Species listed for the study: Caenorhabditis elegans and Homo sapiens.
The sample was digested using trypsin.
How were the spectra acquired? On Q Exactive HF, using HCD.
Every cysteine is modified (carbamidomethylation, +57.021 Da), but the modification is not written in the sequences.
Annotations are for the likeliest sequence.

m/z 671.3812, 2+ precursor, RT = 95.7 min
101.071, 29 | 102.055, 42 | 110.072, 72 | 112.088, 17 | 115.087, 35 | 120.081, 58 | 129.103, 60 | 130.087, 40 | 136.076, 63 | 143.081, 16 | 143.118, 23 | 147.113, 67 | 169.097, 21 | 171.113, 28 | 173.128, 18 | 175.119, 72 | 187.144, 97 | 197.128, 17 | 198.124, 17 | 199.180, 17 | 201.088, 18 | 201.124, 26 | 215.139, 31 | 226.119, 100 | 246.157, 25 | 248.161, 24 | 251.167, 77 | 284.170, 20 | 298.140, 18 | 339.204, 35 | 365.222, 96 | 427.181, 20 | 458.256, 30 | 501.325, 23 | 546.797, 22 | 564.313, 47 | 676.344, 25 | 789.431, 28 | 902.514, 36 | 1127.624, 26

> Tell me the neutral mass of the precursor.
Mass (neutral) 1340.748 Da, computed as (m/z − 1.00728) × 2.

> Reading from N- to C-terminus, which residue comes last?
K, lysine.

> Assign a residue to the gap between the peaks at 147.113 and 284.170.
Difference 137.057, in line with histidine (H) (residue mass 137.059).

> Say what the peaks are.
y1 +K	147.113
y2 +H	284.170
y5 +TQY	676.344
y6 +L	789.431
y7 +L	902.514
y9 +PQ	1127.624
y9²⁺	564.313
b2 +TL	215.139
y1-H2O	129.103
y1-NH3	130.087
b2-H2O	197.128
a2	187.144
LPQ internal	339.204
Imm-Q	101.071
Imm-H	110.072
Imm-Y	136.076

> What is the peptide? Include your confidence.
TLPQLLTQYHK 0.99

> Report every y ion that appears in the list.
y1, y2, y5, y6, y7 and y9.

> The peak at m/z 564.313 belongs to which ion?
m/z 564.313 is y9²⁺: the last 9 residues (PQLLTQYHK), charge 2+.

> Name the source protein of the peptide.
Peptidase_M13_N domain-containing protein (nep-17, O45569, Caenorhabditis elegans), residues 347 to 357.

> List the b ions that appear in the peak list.
b2.